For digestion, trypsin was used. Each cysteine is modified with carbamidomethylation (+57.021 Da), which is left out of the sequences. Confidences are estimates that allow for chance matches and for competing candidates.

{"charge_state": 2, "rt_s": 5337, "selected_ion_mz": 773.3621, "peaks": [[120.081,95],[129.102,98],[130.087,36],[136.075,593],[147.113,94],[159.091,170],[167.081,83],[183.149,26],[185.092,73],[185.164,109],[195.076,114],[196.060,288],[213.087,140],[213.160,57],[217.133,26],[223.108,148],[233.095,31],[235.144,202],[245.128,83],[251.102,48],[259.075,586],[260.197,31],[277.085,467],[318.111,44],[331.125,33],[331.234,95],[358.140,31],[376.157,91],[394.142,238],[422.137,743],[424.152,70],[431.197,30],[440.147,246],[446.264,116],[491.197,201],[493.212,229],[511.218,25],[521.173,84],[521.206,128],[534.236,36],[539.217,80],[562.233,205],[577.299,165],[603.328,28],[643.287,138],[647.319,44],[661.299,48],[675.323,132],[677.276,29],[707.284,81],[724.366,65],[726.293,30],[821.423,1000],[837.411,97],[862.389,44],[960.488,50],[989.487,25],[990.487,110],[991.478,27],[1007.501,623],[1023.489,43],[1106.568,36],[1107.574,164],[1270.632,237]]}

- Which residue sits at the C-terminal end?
  K, that is, lysine.

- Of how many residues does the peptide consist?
  It has 12 residues.

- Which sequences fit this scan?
  EM[Oxidation]YVWPFMDALK
Reliability: 99%
Could also be: nothing close

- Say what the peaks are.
  y1: 147.113
y2: 260.197
y3: 331.234
y4: 446.264
y5: 577.299
y6: 724.366
y7: 821.423
y8: 1007.501
y9: 1106.568
b2: 277.085
b3: 440.147
b4: 539.217
y1-H2O: 129.102
y1-NH3: 130.087
y8-H2O: 989.487
b2-CH4SO: 213.087
b2-H2O: 259.075
b3-H2O: 422.137
b4-H2O: 521.206
b5-CH4SO: 661.299
b5-H2O: 707.284
a4: 511.218
int(PF-CO): 217.133
int(PF): 245.128
int(MDA): 318.111
int(FMD): 394.142
int(MDAL): 431.197
int(PFMD): 491.197
int(PFMDA): 562.233
immonium F: 120.081
immonium Y: 136.075
immonium W: 159.091

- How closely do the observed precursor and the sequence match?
  +3.4 ppm, based on a calculated m/z of 773.3595.

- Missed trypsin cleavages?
  There are none.